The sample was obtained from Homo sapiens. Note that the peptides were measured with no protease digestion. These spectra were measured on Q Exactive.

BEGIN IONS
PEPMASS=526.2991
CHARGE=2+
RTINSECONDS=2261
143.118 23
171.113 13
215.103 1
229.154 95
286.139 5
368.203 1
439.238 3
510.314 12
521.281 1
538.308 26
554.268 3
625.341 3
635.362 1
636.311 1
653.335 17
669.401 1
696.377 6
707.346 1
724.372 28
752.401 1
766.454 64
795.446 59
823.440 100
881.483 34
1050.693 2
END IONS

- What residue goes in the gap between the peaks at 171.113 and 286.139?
  With a residue mass of 115.027, aspartate (D) matches the gap of 115.026.

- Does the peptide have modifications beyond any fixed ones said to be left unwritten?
  No, none.

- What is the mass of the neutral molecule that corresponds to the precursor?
  Using (m/z − 1.00728) × 2, the mass is 1050.584 Da.

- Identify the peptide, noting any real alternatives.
  AVDPNRAVPL - 99%

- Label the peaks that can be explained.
  a2 (143.118); b2 (171.113); internal VD (215.103); y2 (229.154); b3 (286.139); internal PNR (368.203); internal PNRA (439.238); internal PNRAV (538.308); a6 (625.341); internal PNRAVP (635.362); b6-NH3 (636.311); b6 (653.335); y6 (669.401); a7 (696.377); b7-NH3 (707.346); b7 (724.372); y7 (766.454); a8 (795.446); b8 (823.440); y8 (881.483)

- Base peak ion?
  The peak at m/z 823.440 comes from b8, that is, the first 8 residues (AVDPNRAV), charge 1+.

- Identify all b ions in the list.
  b2, b3, b6, b7 and b8.